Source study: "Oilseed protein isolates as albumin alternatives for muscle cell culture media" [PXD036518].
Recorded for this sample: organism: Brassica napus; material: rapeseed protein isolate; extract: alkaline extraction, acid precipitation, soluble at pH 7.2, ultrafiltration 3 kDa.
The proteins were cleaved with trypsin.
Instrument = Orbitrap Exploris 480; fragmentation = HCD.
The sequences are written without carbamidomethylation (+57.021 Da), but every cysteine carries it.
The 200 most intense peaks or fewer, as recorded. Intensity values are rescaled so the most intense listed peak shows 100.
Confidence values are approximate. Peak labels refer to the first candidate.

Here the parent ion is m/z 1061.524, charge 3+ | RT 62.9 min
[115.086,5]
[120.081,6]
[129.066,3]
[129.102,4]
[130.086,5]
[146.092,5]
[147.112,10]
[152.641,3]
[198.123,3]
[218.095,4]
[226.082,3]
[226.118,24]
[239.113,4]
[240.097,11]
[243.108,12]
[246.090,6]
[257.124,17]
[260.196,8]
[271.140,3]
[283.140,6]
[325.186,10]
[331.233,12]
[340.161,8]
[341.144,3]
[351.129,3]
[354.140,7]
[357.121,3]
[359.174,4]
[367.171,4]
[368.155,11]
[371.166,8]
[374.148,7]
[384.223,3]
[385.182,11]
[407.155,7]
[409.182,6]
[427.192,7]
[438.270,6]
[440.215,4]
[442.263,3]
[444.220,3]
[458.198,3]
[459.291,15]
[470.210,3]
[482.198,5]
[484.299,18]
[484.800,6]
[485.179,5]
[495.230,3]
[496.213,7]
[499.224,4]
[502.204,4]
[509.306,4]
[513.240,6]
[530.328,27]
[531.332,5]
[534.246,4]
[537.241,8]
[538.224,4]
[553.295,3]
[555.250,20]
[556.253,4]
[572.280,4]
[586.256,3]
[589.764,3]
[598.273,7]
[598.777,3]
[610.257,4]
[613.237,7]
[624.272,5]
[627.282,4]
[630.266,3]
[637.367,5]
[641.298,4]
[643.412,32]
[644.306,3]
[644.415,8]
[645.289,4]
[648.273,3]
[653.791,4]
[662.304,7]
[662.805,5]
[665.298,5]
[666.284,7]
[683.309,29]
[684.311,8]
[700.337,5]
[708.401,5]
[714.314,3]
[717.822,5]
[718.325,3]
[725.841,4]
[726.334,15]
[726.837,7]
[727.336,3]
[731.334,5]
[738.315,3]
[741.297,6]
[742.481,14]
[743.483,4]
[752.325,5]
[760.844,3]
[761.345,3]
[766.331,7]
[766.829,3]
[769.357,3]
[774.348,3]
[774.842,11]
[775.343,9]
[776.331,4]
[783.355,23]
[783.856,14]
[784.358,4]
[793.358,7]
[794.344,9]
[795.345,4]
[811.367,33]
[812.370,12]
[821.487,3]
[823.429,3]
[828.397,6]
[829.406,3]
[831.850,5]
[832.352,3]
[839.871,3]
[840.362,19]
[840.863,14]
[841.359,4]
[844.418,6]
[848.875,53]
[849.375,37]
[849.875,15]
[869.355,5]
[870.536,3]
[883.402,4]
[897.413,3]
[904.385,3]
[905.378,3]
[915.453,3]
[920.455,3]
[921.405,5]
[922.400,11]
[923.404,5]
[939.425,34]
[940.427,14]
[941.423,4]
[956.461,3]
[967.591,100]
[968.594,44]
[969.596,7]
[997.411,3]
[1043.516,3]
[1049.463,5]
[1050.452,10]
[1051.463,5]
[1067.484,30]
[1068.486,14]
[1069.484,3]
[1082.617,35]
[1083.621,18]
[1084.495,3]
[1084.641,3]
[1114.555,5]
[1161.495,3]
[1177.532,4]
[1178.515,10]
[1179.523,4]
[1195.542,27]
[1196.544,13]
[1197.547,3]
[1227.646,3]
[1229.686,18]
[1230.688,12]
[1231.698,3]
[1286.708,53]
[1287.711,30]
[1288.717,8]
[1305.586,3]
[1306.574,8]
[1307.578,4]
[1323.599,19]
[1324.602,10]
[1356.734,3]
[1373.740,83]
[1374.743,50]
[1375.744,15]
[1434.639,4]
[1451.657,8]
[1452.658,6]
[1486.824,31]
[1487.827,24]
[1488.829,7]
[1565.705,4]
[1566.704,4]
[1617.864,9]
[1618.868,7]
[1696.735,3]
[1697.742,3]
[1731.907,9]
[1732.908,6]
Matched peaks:
mz,ion
147.112,y1 +K
260.196,y2 +L
331.233,y3 +A
459.291,y4 +Q
530.328,y5 +A
643.412,y6 +L
742.481,y7 +V
870.536,y8 +Q
967.591,y9 +P
484.299,y9++
1082.617,y10 +D
1229.686,y11 +F
1286.708,y12 +G
1373.740,y13 +S
1486.824,y14 +L
1617.864,y15 +M
1731.907,y16 +N
226.118,b2 +PQ
283.140,b3 +G
340.161,b4 +G
427.192,b5 +S
555.250,b6 +Q
683.309,b7 +Q
811.367,b8 +Q
939.425,b9 +Q
1067.484,b10 +Q
1195.542,b11 +Q
1323.599,b12 +Q
1451.657,b13 +Q
1565.705,b14 +N
1696.735,b15 +M
129.102,y1-H2O
130.086,y1-NH3
442.263,y4-NH3
409.182,b5-H2O
537.241,b6-H2O
538.224,b6-NH3
665.298,b7-H2O
666.284,b7-NH3
793.358,b8-H2O
794.344,b8-NH3
922.400,b9-NH3
1050.452,b10-NH3
1177.532,b11-H2O
1178.515,b11-NH3
1305.586,b12-H2O
1306.574,b12-NH3
1434.639,b13-NH3
198.123,a2
218.095,internal NM-CO
243.108,internal QN
246.090,internal NM
257.124,internal QQ
271.140,internal AQA
325.186,internal PQV
341.144,internal DPQ
359.174,internal NML
371.166,internal QQN
374.148,internal QNM
384.223,internal LAQA
385.182,internal QQQ
407.155,internal SGFD
438.270,internal PQVL
440.215,internal DPQV
499.224,internal QQQN
502.204,internal QQNM
509.306,internal PQVLA
513.240,internal QQQQ
637.367,internal PQVLAQ
120.081,Imm-F
484.800,y9++ isotope
531.332,y5 isotope
556.253,b6 isotope
644.415,y6 isotope
684.311,b7 isotope
743.483,y7 isotope
795.345,b8-NH3 isotope
812.370,b8 isotope
923.404,b9-NH3 isotope
940.427,b9 isotope
941.423,b9 2nd isotope
968.594,y9 isotope
969.596,y9 2nd isotope
1051.463,b10-NH3 isotope
1068.486,b10 isotope
1069.484,b10 2nd isotope
1083.621,y10 isotope
1179.523,b11-NH3 isotope
1196.544,b11 isotope
1197.547,b11 2nd isotope
1230.688,y11 isotope
1231.698,y11 2nd isotope
1287.711,y12 isotope
1288.717,y12 2nd isotope
1307.578,b12-NH3 isotope
1324.602,b12 isotope
1374.743,y13 isotope
1375.744,y13 2nd isotope
1452.658,b13 isotope
1487.827,y14 isotope
1488.829,y14 2nd isotope
1566.704,b14 isotope
1618.868,y15 isotope
1697.742,b15 isotope
1732.908,y16 isotope
Sequence: PQGGSQQQQQQQQNMLSGFDPQVLAQALK
Estimated confidence: very high, 99%
Theoretical neutral mass: 3181.5575 Da
Share of listed intensity explained: 70%
Backbone bonds with an ion: 27 of 28
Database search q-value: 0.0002
Measured neutral mass: 3181.550 Da
Order taken from the database: P1-Q2